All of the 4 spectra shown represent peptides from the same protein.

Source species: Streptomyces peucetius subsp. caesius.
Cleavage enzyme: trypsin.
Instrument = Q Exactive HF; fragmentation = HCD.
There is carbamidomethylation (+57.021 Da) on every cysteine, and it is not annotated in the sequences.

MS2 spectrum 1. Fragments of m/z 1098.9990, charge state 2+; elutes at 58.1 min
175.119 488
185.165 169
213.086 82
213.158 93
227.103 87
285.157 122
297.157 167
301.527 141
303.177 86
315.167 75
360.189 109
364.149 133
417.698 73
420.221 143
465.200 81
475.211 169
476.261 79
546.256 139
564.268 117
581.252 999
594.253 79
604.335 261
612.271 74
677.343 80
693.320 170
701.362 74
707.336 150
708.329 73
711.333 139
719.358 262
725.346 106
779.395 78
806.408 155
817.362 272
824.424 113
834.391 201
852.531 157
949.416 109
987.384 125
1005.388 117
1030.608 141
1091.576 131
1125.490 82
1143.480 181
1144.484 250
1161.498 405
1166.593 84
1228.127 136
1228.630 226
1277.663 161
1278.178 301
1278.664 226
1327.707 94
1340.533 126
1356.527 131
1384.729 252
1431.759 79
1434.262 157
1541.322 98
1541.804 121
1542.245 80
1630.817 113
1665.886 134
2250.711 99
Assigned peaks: 175.119 = y1, 213.086 = PD internal, 364.149 = FTD internal, 465.200 = TFTD internal, 546.256 = b5-H2O, 564.268 = b5, 581.252 = y9²⁺, 604.335 = y4, 693.320 = b6-H2O, 701.362 = y5-H2O, 711.333 = b6, 719.358 = y5, 806.408 = b7-H2O, 817.362 = y13²⁺, 824.424 = b7, 834.391 = y6, 949.416 = y7, 1143.480 = y9-H2O, 1144.484 = y9-NH3, 1161.498 = y9
Peptide call: VTFTDFLPDPDDDDCLRR
P(correct): 0.99
Competing matches: none found

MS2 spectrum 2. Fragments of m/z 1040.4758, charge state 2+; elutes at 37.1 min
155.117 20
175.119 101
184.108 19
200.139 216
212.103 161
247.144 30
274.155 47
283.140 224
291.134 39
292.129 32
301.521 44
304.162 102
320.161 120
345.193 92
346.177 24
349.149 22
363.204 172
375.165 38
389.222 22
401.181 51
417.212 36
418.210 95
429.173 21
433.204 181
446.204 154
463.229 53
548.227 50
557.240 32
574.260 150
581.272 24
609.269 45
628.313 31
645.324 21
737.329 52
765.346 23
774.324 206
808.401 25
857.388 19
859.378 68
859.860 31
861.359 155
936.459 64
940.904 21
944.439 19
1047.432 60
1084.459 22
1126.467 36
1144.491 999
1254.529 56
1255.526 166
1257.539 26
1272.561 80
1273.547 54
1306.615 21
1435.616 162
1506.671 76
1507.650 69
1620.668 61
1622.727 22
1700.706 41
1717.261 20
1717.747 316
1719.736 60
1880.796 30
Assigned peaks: 175.119 = y1, 184.108 = PN-CO internal, 200.139 = b2, 212.103 = PN internal, 283.140 = PNA internal, 292.129 = YQ internal, 304.162 = y2, 345.193 = b3-H2O, 346.177 = b3-NH3, 349.149 = NAY internal, 363.204 = b3, 375.165 = YPN internal, 389.222 = KYP internal, 433.204 = y3, 446.204 = YPNA internal, 548.227 = y4, 574.260 = PNAYQ internal, 628.313 = b6-NH3, 645.324 = b6, 774.324 = y6, 808.401 = b7, 859.378 = y14²⁺, 861.359 = y7, 936.459 = b8, 940.904 = y15²⁺, 1047.432 = y8, 1126.467 = y9-H2O, 1144.491 = y9, 1254.529 = y10-H2O, 1255.526 = y10-NH3, 1272.561 = y10, 1306.615 = b11, 1435.616 = y11, 1506.671 = y12, 1620.668 = y13, 1700.706 = y14-NH3, 1717.747 = y14, 1880.796 = y15
Peptide call: AKYPNAYQPWSPEDEER
P(correct): 0.99
Competing matches: none found

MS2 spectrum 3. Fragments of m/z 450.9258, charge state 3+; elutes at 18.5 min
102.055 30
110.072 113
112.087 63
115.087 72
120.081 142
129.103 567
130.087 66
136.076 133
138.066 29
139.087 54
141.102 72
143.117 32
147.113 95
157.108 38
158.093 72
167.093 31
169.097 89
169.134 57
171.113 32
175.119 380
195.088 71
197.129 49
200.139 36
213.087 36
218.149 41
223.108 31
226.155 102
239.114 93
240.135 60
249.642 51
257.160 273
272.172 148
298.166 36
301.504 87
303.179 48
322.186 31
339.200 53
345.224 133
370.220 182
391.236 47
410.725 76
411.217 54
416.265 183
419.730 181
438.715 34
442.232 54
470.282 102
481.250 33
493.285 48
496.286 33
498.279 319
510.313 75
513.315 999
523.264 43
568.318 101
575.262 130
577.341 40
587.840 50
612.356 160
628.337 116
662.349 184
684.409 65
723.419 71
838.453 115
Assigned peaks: 112.087 = imm(R-NH3), 141.102 = PA-CO internal, 143.117 = AV-CO internal, 157.108 = y1-H2O, 158.093 = y1-NH3, 169.097 = PA internal, 171.113 = AV internal, 175.119 = y1, 213.087 = DP internal, 226.155 = PK internal, 240.135 = PAA internal, 249.642 = b5²⁺, 257.160 = y5²⁺, 298.166 = b6²⁺, 339.200 = PAAV internal, 345.224 = y3, 370.220 = b4, 410.725 = b8-H2O²⁺, 411.217 = b8-NH3²⁺, 416.265 = y4, 419.730 = b8²⁺, 470.282 = a5, 481.250 = b5-NH3, 496.286 = y5-NH3, 498.279 = b5, 510.313 = RQPK internal, 513.315 = y5, 628.337 = y6, 723.419 = b7, 838.453 = b8
Peptide call: GGVRQPKDPAAVR
P(correct): 0.99
Competing matches: none found

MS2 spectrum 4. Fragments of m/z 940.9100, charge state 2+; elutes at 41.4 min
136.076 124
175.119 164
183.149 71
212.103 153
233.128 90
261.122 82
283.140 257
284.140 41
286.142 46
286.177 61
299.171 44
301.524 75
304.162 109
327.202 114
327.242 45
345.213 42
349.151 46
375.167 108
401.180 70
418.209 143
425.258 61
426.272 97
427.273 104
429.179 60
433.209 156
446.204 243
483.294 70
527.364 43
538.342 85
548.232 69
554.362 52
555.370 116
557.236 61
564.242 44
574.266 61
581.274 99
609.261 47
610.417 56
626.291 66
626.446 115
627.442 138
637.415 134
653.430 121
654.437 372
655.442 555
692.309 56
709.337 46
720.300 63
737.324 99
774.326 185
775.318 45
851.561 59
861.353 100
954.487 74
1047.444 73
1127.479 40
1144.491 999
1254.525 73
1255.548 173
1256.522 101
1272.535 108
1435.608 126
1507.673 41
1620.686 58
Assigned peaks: 136.076 = imm(Y), 175.119 = y1, 212.103 = PN internal, 233.128 = a2, 261.122 = b2, 283.140 = PNA internal, 284.140 = PW internal, 304.162 = y2, 349.151 = NAY internal, 375.167 = b3, 418.209 = a4, 429.179 = b4-NH3, 433.209 = y3, 446.204 = b4, 548.232 = y4, 564.242 = y9-NH3²⁺, 581.274 = a5, 609.261 = b5, 720.300 = b6-NH3, 737.324 = b6, 774.326 = y6, 861.353 = y7, 1047.444 = y8, 1127.479 = y9-NH3, 1144.491 = y9, 1254.525 = y10-H2O, 1272.535 = y10, 1435.608 = y11, 1620.686 = y13
Peptide call: YPNAYQPWSPEDEER
P(correct): 0.99
Competing matches: none found

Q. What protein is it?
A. Uncharacterized protein (OGH68_18175, A0ABY6I883).

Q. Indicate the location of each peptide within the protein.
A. VTFTDFLPDPDDDDCLRR (12-29), GGVRQPKDPAAVR (72-84), AKYPNAYQPWSPEDEER (85-101), YPNAYQPWSPEDEER (87-101).

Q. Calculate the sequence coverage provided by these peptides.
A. 48 of 147 residues (33%).